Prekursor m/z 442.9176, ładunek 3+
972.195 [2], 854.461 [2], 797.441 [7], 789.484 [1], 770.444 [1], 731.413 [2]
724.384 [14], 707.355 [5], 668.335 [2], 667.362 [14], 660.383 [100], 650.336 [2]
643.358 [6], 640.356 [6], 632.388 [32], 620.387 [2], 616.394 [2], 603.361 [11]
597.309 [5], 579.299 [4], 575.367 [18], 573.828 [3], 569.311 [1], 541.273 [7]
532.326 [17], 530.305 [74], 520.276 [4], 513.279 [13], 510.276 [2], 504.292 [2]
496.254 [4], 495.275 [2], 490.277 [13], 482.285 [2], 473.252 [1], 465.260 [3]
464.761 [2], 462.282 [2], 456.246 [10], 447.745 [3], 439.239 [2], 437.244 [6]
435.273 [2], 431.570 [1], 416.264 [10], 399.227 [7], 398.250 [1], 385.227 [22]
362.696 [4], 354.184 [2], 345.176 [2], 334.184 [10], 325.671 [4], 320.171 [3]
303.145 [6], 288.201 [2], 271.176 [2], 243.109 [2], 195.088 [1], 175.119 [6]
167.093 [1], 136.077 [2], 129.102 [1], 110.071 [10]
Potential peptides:
  YRLGLGHNQIR (99%)
Modifications: none | Calculated mass: 1325.7317 Da | Matched intensity: 81% | Protein match: Biglycan (Bgn, P28653) | Residues: 257-267 | Measured neutral mass: 1325.731 Da
Peaks accounted for:
immonium H: 110.071
immonium Y: 136.077
int. GH-CO: 167.093
y1: 175.119
int. GH: 195.088
int. NQ: 243.109
y2-NH3: 271.176
y2: 288.201
b2-NH3: 303.145
b2: 320.171
y5-NH3^2: 325.671
y5^2: 334.184
y6-NH3^2: 354.184
y6^2: 362.696
y3-H2O: 398.250
b7^2: 399.227
y3: 416.264
p-NH3^3: 437.244
y8-NH3^2: 439.239
y8^2: 447.745
b8^2: 456.246
a4: 462.282
b4-NH3: 473.252
b4: 490.277
y9^2: 504.292
y4-NH3: 513.279
b9^2: 520.276
y4: 530.305
y10-NH3^2: 573.828
a5: 575.367
b5: 603.361
a6: 632.388
b6-NH3: 643.358
y5-NH3: 650.336
b6: 660.383
y5: 667.362
y6-NH3: 707.355
y6: 724.384
b7: 797.441

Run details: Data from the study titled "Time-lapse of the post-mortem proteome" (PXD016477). Organism: Mus musculus. Enzyme used for proteolysis: trypsin. The mass spectrometer was Q Exactive.